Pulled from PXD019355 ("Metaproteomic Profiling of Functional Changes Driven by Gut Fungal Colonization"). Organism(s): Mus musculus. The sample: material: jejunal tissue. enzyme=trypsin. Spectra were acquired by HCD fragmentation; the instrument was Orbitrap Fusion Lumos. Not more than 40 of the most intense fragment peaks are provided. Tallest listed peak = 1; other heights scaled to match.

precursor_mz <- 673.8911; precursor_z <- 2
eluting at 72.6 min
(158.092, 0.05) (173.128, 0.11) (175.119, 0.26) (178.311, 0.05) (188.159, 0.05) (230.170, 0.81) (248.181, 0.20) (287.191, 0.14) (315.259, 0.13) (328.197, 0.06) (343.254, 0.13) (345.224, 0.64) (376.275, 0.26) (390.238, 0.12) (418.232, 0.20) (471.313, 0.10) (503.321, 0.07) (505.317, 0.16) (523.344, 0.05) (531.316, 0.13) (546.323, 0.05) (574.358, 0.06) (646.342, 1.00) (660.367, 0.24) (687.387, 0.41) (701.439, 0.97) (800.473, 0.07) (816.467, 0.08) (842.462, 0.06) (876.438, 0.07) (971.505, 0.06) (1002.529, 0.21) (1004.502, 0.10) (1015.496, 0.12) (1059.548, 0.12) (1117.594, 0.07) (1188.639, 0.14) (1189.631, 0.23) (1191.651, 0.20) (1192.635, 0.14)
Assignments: 646.342 b4+, 701.439 y4+, 230.170 cleaved tag, 376.275 y1+, 418.232 b2+, 505.317 y2+, 287.191 b1+, 531.316 b3+, 390.238 a2+, 816.467 y5+, 503.321 a3+, 971.505 b7+, 842.462 b6+
Best match: (+229.16)-GMLDPVEK(+229.16)
Est. probability: 99%
Modified residues: a TMT 6/10/11-plex tag on the N-terminus and a TMT 6/10/11-plex tag on K8 | Chemical formula: C54[13C]8H105N11[15N]2O17S | Error: -0.3 ppm | Backbone bonds with an ion: 6 of 7 | From protein: Peroxiredoxin-6 (Prdx6, O08709) | Protein's organism: Mus musculus | Neutral mass: 1345.768 Da | Termini: one end was not made by the enzyme